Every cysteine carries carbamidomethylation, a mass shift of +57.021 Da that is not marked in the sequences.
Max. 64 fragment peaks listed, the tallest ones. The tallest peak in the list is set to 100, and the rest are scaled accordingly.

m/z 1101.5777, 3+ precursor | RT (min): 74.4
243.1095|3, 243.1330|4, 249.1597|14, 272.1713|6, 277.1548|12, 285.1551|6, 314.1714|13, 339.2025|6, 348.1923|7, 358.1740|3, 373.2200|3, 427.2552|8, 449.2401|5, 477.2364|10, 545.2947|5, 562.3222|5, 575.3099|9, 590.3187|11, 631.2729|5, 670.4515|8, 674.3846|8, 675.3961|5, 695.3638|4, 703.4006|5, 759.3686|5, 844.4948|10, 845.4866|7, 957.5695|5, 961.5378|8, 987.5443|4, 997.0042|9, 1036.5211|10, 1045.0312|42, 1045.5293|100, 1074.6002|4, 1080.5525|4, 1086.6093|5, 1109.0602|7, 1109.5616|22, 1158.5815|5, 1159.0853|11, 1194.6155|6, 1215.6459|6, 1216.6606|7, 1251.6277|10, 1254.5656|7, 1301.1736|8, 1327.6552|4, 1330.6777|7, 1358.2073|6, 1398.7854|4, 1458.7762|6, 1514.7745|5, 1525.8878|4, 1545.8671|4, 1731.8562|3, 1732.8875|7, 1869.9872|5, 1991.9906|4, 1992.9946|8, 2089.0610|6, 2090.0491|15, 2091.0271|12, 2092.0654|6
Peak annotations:
mz,ion
272.17,y2 +PR
373.22,y3 +T
575.31,y5 +TT
674.38,y6 +V
844.49,y8 +GL
957.57,y9 +L
1215.65,y11 +EE
1330.68,y12 +D
1458.78,y13 +K
1731.86,y16 +GTD
1991.99,y18 +PY
2089.06,y19 +P
1045.03,y19^2
1080.55,y20^2 +A
1158.58,y22^2 +VG
277.15,b2 +YL
348.19,b3 +A
477.24,b4 +E
590.32,b5 +L
703.40,b6 +L
987.54,b9 +VNA
1086.61,b10 +V
1109.06,b21^2
1036.52,y19-NH3^2
249.16,a2
449.24,a4
562.32,a5
285.16,int(VNA)
314.17,int(LAE)
358.17,int(PPY)
427.26,int(LAEL)
631.27,int(PPYGTD)
1045.53,y19^2+i
1159.09,y22^2+i
1992.99,y18+i
First choice: YLAELLVNAVGAPPYGTDKDEELGLVTTTPR
Match probability: 0.99
Mods: none | Molecular formula: C148H236N36O49 | Error: +0.9 ppm | Explained intensity: 65% | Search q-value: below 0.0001 | Protein: Uncharacterized protein (PTTT1_LOCUS42390, A0A8J9T3K4) | Neutral mass: 3301.711 Da | Stretches of unproven order: Y1-L2, V7-A9, P14-Y15, G16-D18, G24-L25, P30-R31

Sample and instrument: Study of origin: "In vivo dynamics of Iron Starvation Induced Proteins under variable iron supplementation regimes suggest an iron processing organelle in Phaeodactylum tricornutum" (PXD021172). The sample was obtained from Phaeodactylum tricornutum. Recorded for this sample: material: cells. The sample was digested using trypsin. MS used: Q Exactive Plus.